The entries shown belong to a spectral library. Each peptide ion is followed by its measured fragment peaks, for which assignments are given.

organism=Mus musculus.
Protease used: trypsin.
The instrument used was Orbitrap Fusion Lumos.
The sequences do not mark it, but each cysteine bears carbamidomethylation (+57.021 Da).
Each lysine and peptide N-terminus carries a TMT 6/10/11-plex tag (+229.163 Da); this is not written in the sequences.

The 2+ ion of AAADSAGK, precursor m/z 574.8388
[
136.076 | 66
140.082 | 31
158.092 | 108
173.150 | 67
175.119 | 191
175.156 | 35
176.160 | 79
178.301 | 66
186.153 | 38
188.160 | 85
212.140 | 31
230.171 | 999 (tag ion)
248.181 | 62
254.150 | 31
255.146 | 171
272.172 | 48
273.213 | 72 (a1)
274.188 | 98
301.208 | 106 (b1)
330.235 | 36
331.219 | 70
333.217 | 50
358.230 | 58
359.215 | 46
361.211 | 36
372.245 | 72 (b2)
376.277 | 336 (y1)
402.256 | 38
418.251 | 34
432.284 | 35
433.299 | 104 (y2)
443.283 | 54 (b3)
460.281 | 55
473.258 | 33
474.241 | 99
504.335 | 77 (y3)
513.337 | 38
542.316 | 60
543.300 | 132
552.844 | 45
558.310 | 142 (b4)
560.281 | 44
565.834 | 45 (p-H2O++)
566.327 | 42 (p-NH3++)
589.323 | 74
591.368 | 157 (y4)
703.366 | 74
725.367 | 63
773.397 | 90 (b7)
788.393 | 50
790.400 | 71
812.398 | 31
848.470 | 48 (y7)
877.428 | 45
919.437 | 36
919.507 | 59
920.415 | 31
973.518 | 52
990.469 | 76
990.546 | 146
991.465 | 127
991.544 | 227
993.476 | 80
994.553 | 158
]
Probability correct: 0.99

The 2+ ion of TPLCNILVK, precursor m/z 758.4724
[
120.081 | 92
133.043 | 37 (imm(C(cam)))
136.076 | 40
159.092 | 23
173.150 | 90
175.119 | 26
175.157 | 51
176.160 | 88
183.150 | 95
186.153 | 62
188.160 | 109
211.145 | 69
229.167 | 30
230.171 | 999 (tag ion)
248.181 | 392
259.198 | 35
275.082 | 75
287.193 | 160
303.224 | 314 (a1)
313.208 | 30
313.245 | 20
315.260 | 22
331.219 | 331 (b1)
343.255 | 39
360.171 | 26
371.176 | 94 (int. PLC)
376.277 | 418 (y1)
384.246 | 34
388.166 | 87 (int. LCN)
394.210 | 28
457.224 | 24
468.192 | 26
473.330 | 30
475.345 | 226 (y2)
485.219 | 131 (int. PLCN)
501.250 | 23 (int. LCNI)
513.361 | 34 (a3)
541.356 | 71 (b3)
570.308 | 69
574.323 | 26
581.277 | 29
588.430 | 233 (y3)
592.359 | 23
598.303 | 109 (int. PLCNI)
598.414 | 23
673.393 | 25 (a4)
683.392 | 25
687.409 | 20
701.387 | 55 (b4)
701.515 | 67 (y4)
711.389 | 34 (int. PLCNIL)
736.458 | 30
749.467 | 24 (p-H2O++)
787.435 | 47 (a5)
815.430 | 191 (b5)
815.555 | 69 (y5)
900.519 | 64 (a6)
928.514 | 101 (b6)
975.587 | 71 (y6)
1041.599 | 82 (b7)
1140.667 | 34 (b8)
1185.724 | 124 (y8)
1357.805 | 23
1358.809 | 48
]
Probability correct: 0.99

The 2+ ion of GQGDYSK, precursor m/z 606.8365
[
136.076 | 25 (imm(Y))
159.092 | 44
173.150 | 45
175.157 | 33
176.160 | 49
186.153 | 66
188.160 | 81
225.044 | 18
229.167 | 24
230.171 | 999 (tag ion)
239.095 | 23
248.181 | 23
259.197 | 71 (a1)
273.213 | 28
287.192 | 184 (b1)
304.219 | 36
313.245 | 26
330.271 | 26
331.255 | 18
368.140 | 29
376.277 | 258 (y1)
387.256 | 132 (a2)
396.135 | 34
415.251 | 202 (b2)
463.309 | 198 (y2)
472.273 | 57 (b3)
489.299 | 35
490.283 | 36
490.319 | 24
497.182 | 23
515.315 | 63
525.178 | 20
543.294 | 22
570.274 | 28 (b4-NH3)
574.335 | 29
586.297 | 25
587.300 | 755 (b4)
597.831 | 49 (p-H2O++)
598.326 | 60 (p-NH3++)
626.372 | 433 (y3)
719.390 | 34
722.369 | 57 (a5)
741.399 | 55 (y4)
750.364 | 125 (b5)
798.422 | 159 (y5)
809.401 | 46 (a6)
837.396 | 96 (b6)
854.422 | 26
855.407 | 147
898.412 | 18
902.433 | 19
909.455 | 29 (y6-NH3)
926.480 | 53 (y6)
983.501 | 153
1025.516 | 20
1027.521 | 19
1036.529 | 25
1037.520 | 83
1040.526 | 86
1053.557 | 33
1054.540 | 343
1055.538 | 577
1057.548 | 410
1058.547 | 470
]
Probability correct: 0.99